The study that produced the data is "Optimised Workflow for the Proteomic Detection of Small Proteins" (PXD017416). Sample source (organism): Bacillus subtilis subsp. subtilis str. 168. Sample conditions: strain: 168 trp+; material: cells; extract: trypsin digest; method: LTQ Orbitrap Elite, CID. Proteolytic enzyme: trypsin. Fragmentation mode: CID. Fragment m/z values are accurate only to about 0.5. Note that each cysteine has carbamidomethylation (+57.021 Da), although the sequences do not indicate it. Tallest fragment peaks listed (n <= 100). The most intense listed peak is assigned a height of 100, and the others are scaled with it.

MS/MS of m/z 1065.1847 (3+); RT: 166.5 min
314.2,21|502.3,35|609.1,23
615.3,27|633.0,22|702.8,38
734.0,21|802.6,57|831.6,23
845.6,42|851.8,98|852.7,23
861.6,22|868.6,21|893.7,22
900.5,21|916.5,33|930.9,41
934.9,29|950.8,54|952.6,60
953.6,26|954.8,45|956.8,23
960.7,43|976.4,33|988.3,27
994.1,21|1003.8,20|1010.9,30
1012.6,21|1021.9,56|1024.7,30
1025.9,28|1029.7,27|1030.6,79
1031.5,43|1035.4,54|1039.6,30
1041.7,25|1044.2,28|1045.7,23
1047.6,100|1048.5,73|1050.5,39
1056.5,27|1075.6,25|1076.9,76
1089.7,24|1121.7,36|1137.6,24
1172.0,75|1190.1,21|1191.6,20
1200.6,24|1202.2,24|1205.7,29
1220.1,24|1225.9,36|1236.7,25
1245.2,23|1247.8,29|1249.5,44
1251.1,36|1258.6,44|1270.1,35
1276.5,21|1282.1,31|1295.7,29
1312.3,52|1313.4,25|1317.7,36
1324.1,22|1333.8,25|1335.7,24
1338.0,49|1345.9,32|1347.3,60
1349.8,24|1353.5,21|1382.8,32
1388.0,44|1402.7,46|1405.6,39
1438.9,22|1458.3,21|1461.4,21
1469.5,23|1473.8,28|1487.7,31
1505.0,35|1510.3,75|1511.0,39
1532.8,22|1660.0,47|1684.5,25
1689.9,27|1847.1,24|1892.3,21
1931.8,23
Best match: YLLAN[+0.9840]GLGSDTDIAVQDDIEEEESLDIVR
Confidence in the match: moderate, 80%
Not ruled out: YLLANGLGSDTDIAVQDDIEEEESLDIVR with an M+1 precursor [very weak, 5%]
Protein's organism: Bacillus subtilis
Precursor neutral mass: 3192.532 Da
Annotation under the best match: 502.3 y4; 615.3 y5 or b6-18; 831.6 y7; 845.6 y14^2; 930.9 y16^2; 960.7 y8; 1044.2 b20-18^2 or y18^2; 1089.7 y9; 1200.6 y10-18; 1402.7 y26^2; 1405.6 b14; 1510.3 b28^2; 1689.9 y14